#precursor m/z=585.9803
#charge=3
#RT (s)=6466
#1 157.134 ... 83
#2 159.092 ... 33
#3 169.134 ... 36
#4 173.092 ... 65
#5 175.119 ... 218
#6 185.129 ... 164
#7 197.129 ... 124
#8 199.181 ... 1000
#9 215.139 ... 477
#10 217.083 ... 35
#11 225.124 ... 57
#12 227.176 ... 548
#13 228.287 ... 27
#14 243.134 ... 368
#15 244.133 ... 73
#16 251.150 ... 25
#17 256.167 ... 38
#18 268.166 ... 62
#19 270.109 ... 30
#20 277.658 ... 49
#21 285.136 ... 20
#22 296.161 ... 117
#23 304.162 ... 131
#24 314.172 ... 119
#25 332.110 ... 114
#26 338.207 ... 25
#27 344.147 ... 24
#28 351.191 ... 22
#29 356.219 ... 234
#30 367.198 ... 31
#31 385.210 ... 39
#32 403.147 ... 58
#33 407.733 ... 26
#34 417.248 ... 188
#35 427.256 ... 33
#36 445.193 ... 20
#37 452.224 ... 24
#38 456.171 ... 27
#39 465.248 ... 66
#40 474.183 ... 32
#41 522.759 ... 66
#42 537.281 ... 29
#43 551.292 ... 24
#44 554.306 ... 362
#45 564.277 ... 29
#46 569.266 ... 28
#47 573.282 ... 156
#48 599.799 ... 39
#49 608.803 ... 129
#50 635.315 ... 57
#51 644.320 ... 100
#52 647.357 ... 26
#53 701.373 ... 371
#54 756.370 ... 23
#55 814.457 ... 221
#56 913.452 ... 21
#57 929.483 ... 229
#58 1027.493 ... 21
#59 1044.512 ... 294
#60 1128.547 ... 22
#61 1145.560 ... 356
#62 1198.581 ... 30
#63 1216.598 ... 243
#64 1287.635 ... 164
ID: LLELAATDDLFHLER (99%)
Modifications: none
Monoisotopic mass: 1754.9203 Da
Explained intensity: 92%
Bond coverage: 13 of 14
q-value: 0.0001
From protein: Eukaryotic translation initiation factor 3 subunit A (A0A8R2APM8)
Identified fragments: 157.13 (int(LA-CO)) | 173.09 (int(AT)) | 175.12 (y1) | 185.13 (int(LA)) | 199.18 (a2) | 215.14 (int(LE-CO)) | 217.08 (int(TD)) | 225.12 (int(LE-H2O)) | 227.18 (b2) | 243.13 (int(LE)) | 251.15 (int(HL)) | 256.17 (int(LAA)) | 277.66 (y4²⁺) | 285.14 (int(FH)) | 296.16 (int(ELA-H2O)) | 304.16 (y2) | 314.17 (int(ELA)) | 332.11 (int(TDD)) | 338.21 (b3-H2O) | 344.15 (int(DDL)) | 351.19 (y5²⁺) | 356.22 (b3) | 385.21 (int(ELAA)) | 403.15 (int(ATDD)) | 407.73 (y6²⁺) | 417.25 (y3) | 427.26 (int(LELA)) | 445.19 (int(TDDL)) | 465.25 (y7²⁺) | 522.76 (y8²⁺) | 537.28 (y4-NH3) | 554.31 (y4) | 564.28 (y9-H2O²⁺) | 573.28 (y9²⁺) | 599.80 (y10-H2O²⁺) | 608.80 (y10²⁺) | 635.32 (y11-H2O²⁺) | 644.32 (y11²⁺) | 701.37 (y5) | 814.46 (y6) | 929.48 (y7) | 1027.49 (y8-NH3) | 1044.51 (y8) | 1145.56 (y9) | 1198.58 (y10-H2O) | 1216.60 (y10) | 1287.64 (y11)

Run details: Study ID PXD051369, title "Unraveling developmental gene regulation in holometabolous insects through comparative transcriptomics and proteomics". Sample species: Bombyx mori. Sample conditions: material: whole animal; time: egg, freshly laid (white); stage: egg. For digestion, trypsin was used. Data were collected with HCD fragmentation on Orbitrap Exploris 480.